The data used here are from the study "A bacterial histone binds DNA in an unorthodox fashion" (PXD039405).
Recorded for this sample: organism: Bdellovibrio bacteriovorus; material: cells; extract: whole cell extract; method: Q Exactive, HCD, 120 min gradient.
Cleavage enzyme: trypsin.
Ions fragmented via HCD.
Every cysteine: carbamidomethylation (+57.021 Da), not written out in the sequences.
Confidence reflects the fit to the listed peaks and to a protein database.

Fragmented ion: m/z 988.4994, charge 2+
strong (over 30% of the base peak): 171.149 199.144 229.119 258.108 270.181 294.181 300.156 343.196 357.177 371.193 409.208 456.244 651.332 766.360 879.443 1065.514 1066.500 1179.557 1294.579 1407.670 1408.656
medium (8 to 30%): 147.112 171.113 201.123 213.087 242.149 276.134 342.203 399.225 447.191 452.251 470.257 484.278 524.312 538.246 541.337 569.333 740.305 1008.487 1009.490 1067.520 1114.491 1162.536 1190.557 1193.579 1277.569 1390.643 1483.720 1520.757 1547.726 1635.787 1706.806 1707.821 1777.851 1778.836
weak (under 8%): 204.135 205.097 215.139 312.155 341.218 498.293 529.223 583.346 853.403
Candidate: VVAADILDNGELDLEDFK (very high, 99%)
Modifications: none
Chemical formula: C87H138N20O32
Calculated monoisotopic mass: 1974.9786 Da
Error: +2.9 ppm
Backbone bonds with an ion: 16 of 17
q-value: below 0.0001
From protein: Cysteine desulfurase (B9G79_17370, A0A1Z3NCM2)
Residues: 144-161
Order not shown by the fragments: none
Explained peaks: 147.11 -> y1; 294.18 -> y2; 409.21 -> y3; 538.25 -> y4; 651.33 -> y5; 766.36 -> y6; 879.44 -> y7; 1008.49 -> y8; 1065.51 -> y9; 1179.56 -> y10; 1294.58 -> y11; 1407.67 -> y12; 1520.76 -> y13; 1635.79 -> y14; 1706.81 -> y15; 1777.85 -> y16; 199.14 -> b2; 270.18 -> b3; 341.22 -> b4; 456.24 -> b5; 569.33 -> b6; 1162.54 -> y10-NH3; 1277.57 -> y11-NH3; 1390.64 -> y12-NH3; 171.15 -> a2; 541.34 -> a6; 171.11 -> int(VA); 201.12 -> int(DI-CO); 229.12 -> int(DI); 242.15 -> int(VAA); 258.11 -> int(AAD); 300.16 -> int(ADI); 342.20 -> int(DIL); 357.18 -> int(VAAD); 371.19 -> int(AADI); 1009.49 -> y8 13C; 1707.82 -> y15 13C